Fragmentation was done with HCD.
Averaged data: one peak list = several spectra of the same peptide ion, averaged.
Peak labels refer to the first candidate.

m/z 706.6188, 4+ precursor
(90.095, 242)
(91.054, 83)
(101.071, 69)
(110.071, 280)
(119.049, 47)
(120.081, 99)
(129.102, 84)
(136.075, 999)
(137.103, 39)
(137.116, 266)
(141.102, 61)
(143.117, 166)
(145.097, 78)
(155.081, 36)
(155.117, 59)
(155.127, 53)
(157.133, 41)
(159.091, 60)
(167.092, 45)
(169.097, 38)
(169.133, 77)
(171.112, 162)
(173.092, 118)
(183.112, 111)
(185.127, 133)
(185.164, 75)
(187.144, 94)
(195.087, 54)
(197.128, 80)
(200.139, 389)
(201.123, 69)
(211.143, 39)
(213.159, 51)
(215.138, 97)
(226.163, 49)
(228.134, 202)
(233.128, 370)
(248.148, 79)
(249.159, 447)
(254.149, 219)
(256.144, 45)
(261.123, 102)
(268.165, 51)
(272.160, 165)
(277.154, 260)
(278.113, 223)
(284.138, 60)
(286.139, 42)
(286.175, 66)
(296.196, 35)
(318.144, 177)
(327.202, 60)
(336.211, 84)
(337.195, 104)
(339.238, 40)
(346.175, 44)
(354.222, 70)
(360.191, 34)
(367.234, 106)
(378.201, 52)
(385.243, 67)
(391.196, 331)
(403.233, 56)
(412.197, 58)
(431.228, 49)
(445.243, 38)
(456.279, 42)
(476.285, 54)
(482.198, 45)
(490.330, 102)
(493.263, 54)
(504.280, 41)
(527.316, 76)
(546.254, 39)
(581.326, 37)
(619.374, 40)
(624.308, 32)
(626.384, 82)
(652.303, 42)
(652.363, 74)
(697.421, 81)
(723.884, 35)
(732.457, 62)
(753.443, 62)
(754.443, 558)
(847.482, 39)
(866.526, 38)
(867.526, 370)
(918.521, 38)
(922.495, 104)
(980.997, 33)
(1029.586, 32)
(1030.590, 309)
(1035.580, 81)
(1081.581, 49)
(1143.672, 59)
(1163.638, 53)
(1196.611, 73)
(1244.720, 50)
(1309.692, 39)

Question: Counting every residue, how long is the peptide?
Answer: Peptide length = 25 residues.

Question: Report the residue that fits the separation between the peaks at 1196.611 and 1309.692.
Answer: Gap: 113.081 | Match: leucine or isoleucine (L/I) | Residue mass: 113.084

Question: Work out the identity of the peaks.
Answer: Q immonium at 101.071 | H immonium at 110.071 | Y immonium at 136.075 | y1-H2O at 137.116 | y1 at 155.127 | y2 at 226.163 | a2 at 249.159 | b2 at 277.154 | GID internal at 286.139 | PYG internal at 318.144 | NIV internal at 327.202 | y3-H2O at 336.211 | y3-NH3 at 337.195 | y3 at 354.222 | VPY internal at 360.191 | b3 at 391.196 | PYGI internal at 431.228 | a4 at 476.285 | y4 at 490.330 | b4 at 504.280 | PYGID internal at 546.254 | y5 at 619.374 | y12^2 at 723.884 | y6 at 732.457 | y7 at 847.482 | y8 at 918.521 | y18^2 at 980.997 | y9 at 1081.581 | y10 at 1196.611 | y11 at 1309.692

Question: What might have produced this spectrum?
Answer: LYNIVPYGIDATGHIDYADLEK(+8)QAK(+8), very high